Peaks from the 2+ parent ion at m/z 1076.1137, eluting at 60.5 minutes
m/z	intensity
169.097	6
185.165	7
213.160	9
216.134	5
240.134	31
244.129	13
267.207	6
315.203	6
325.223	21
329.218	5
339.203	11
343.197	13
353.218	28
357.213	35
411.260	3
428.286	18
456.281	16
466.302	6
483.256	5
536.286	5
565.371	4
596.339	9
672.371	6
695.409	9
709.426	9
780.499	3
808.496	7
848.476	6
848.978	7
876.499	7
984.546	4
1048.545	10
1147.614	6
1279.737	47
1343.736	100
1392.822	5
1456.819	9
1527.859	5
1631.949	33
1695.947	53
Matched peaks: 536.286 (y4), 876.499 (y7), 1048.545 (y9), 1147.614 (y10), 1343.736 (y12), 672.371 (y12^2), 1456.819 (y13), 1527.859 (y14), 1695.947 (y16), 848.476 (y16^2), 213.160 (b2), 357.213 (b4), 456.281 (b5), 695.409 (b8), 808.496 (b9), 984.546 (y9-CH4SO), 1279.737 (y12-CH4SO), 1392.822 (y13-CH4SO), 1631.949 (y16-CH4SO), 339.203 (b4-H2O), 185.165 (a2), 329.218 (a4), 428.286 (a5), 780.499 (a9), 169.097 (int PA), 240.134 (int PAA), 244.129 (int VSG), 343.197 (int VSGV), 353.218 (int PAAI), 848.978 (y16^2 13C)
Assignment: IVSGVPAAIPVVGDQLVTLM(+15.99)R
Confidence in the match: secure, 99%
Could also be: nothing close
Formula: C96H167N25O28S
Calculated mass: 2150.2133 Da
Matched intensity: 87%
Cleavages seen: 10 of 20
Source protein: Cytochrome b6 (petB, Q57038)
Location: 157-177
Organism: Synechocystis sp.
Observed mass: 2150.213 Da
Order not fixed by the main ion series: I1-V2, S3-G4, P6-A7, P10-V11, G13-D14, Q15-V17, T18-R21

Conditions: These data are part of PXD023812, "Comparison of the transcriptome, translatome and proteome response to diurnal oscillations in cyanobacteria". Species: Synechocystis sp. PCC 6803 substr. GT-I. Conditions of this sample: strain: PCC 6803 substrain GT-I; material: cells; medium: BG-11; setting: turbidostat photobioreactor, artificial day-night light regime, 7% CO2. Digest: trypsin. The spectra come from Q Exactive HF, and fragmentation was by HCD.